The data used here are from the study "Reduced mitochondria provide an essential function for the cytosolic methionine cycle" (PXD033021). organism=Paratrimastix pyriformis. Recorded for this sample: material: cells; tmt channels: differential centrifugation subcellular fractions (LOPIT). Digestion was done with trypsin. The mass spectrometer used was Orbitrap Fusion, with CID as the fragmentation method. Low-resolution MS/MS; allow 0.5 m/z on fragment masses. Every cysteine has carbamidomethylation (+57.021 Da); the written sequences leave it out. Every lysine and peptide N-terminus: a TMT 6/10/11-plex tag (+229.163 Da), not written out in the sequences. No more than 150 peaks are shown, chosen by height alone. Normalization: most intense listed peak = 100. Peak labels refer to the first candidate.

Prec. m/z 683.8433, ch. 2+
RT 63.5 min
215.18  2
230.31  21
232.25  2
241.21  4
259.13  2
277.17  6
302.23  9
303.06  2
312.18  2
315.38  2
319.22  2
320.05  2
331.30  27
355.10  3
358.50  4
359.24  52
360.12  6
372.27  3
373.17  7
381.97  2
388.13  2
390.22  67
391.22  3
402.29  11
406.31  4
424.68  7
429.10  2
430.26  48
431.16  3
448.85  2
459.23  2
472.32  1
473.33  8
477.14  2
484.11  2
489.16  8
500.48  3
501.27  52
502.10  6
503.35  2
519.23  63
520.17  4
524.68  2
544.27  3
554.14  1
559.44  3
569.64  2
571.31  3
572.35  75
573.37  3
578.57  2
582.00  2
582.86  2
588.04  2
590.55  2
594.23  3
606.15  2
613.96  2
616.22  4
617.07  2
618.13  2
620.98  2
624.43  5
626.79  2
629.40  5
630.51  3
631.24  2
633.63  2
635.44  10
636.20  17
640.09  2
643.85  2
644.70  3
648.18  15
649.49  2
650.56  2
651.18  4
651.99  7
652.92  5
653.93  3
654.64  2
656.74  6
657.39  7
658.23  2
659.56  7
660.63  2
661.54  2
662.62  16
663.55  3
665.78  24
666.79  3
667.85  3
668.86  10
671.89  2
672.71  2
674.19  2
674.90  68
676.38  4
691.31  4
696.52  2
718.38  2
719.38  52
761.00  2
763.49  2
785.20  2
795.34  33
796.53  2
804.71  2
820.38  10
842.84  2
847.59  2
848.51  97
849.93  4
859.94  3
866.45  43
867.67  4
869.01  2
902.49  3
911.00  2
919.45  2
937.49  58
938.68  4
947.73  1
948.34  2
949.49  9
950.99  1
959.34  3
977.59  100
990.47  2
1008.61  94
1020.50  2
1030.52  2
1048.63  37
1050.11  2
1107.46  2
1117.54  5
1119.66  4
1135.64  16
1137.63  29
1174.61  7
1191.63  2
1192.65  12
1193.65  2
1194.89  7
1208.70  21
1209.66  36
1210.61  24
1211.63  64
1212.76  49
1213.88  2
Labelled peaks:
y2	232.25
y3-NH3	302.23
y3	319.22
a1	331.30
b1	359.24
b1 13C	360.12
y4-H2O	372.27
y4-NH3	373.17
y4	390.22
y4 13C	391.22
a2	402.29
b2	430.26
b2 13C	431.16
a3	473.33
b3	501.27
b3 13C	502.10
y5	519.23
y5 13C	520.17
a4	544.27
b4	572.35
b4 13C	573.37
y6	648.18
precursor-H2O++	674.90
b5	719.38
y7	795.34
y7 13C	796.53
a6	820.38
b6	848.51
y8	866.45
y9	937.49
y9 13C	938.68
a7	949.49
b7	977.59
y10-H2O	990.47
y10	1008.61
a8	1020.50
b8	1048.63
b9-H2O	1117.54
b9	1135.64
b10-H2O	1174.61
b10	1192.65
b10 13C	1193.65
Candidates, best first:
  EAAAFEEASGR	0.99
Molecular formula: C55[13C]4H92N15[15N]O21 | Precursor error: -0.5 ppm | Explained intensity: 66% | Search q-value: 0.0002 | Protein: Cell envelope integrity protein TolA (PAPYR_3862, A0ABQ8US02) | Position in protein: 880-890 | Protein's organism: Paratrimastix pyriformis | Neutral mass: 1365.672 Da | Order not shown by the fragments: none